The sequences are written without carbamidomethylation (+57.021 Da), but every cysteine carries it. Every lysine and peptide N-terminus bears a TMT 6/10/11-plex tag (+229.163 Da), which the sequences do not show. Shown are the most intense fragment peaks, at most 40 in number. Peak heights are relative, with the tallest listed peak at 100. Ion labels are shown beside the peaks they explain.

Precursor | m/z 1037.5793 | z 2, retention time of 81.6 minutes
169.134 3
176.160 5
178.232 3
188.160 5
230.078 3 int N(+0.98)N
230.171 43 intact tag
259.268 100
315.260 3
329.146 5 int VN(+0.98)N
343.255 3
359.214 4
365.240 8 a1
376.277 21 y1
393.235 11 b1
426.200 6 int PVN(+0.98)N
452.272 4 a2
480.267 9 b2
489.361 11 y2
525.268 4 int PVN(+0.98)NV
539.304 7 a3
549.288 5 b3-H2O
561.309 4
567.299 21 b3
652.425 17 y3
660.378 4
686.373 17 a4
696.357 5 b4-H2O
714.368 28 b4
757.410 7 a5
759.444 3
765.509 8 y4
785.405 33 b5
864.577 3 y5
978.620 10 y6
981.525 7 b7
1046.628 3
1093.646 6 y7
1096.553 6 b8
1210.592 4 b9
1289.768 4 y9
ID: YSSFAPVN(+0.98)NVIYIK
Estimated probability: 99%
Mods: deamidation on N8
Formula: C93[13C]8H154N18[15N]2O26
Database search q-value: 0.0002
From protein: Putative phosphoesterase YjcG (yjcG, O31629)
Protein's organism: Bacillus subtilis
Neutral mass: 2073.144 Da
Stretches of unproven order: P6-V7

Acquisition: The material is from Bacillus subtilis PY79. Sample details: strain: PY79; material: mature spores; extract: high pH reversed-phase peptide fraction; fraction: 6. The protease used was trypsin. Measurements were performed with Orbitrap Fusion as the instrument.